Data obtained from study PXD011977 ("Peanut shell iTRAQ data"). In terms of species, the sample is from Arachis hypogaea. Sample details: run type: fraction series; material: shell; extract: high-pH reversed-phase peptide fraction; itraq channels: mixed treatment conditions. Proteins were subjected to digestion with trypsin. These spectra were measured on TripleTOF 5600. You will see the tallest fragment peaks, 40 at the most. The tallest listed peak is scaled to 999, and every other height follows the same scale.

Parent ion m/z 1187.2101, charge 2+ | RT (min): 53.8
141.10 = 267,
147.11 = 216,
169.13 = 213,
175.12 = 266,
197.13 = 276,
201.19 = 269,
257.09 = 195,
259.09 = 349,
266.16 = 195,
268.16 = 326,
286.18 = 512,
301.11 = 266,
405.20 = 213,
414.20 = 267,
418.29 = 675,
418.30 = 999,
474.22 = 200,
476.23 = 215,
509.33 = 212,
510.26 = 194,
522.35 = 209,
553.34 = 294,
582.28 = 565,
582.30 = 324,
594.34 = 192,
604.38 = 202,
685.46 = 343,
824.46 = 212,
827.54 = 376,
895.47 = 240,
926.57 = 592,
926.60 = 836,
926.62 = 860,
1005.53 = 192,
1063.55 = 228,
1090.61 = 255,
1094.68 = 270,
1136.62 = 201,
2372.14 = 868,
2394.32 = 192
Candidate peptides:
* [+304.2054]-IPVAAAVPALANDIEAPAVPVA: 0.90
Calculated mass: 2372.3622 Da
Intensity explained: 31%
Bond coverage: 7 of 21
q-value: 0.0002
Organism: Arachis hypogaea
Observed mass: 2372.406 Da
Peaks accounted for:
141.10 = 267 "unknown",
147.11 = 216 "unknown",
169.13 = 213 "unknown",
175.12 = 266 "unknown",
197.13 = 276 "unknown",
201.19 = 269 "unknown",
257.09 = 195 "unknown",
259.09 = 349 "unknown",
266.16 = 195 "unknown",
268.16 = 326 "y3-H2O",
286.18 = 512 "y3",
301.11 = 266 "unknown",
405.20 = 213 "unknown",
414.20 = 267 "int. LAND",
418.29 = 675 "unknown",
418.30 = 999 "b1",
474.22 = 200 "unknown",
476.23 = 215 "unknown",
509.33 = 212 "unknown",
510.26 = 194 "unknown",
522.35 = 209 "unknown",
553.34 = 294 "y6",
582.28 = 565 "unknown",
582.30 = 324 "unknown",
594.34 = 192 "unknown",
604.38 = 202 "unknown",
685.46 = 343 "b4",
824.46 = 212 "unknown",
827.54 = 376 "b6",
895.47 = 240 "unknown",
926.57 = 592 "unknown",
926.60 = 836 "b7",
926.62 = 860 "unknown",
1005.53 = 192 "unknown",
1063.55 = 228 "unknown",
1090.61 = 255 "unknown",
1094.68 = 270 "b9",
1136.62 = 201 "unknown",
2372.14 = 868 "unknown",
2394.32 = 192 "unknown"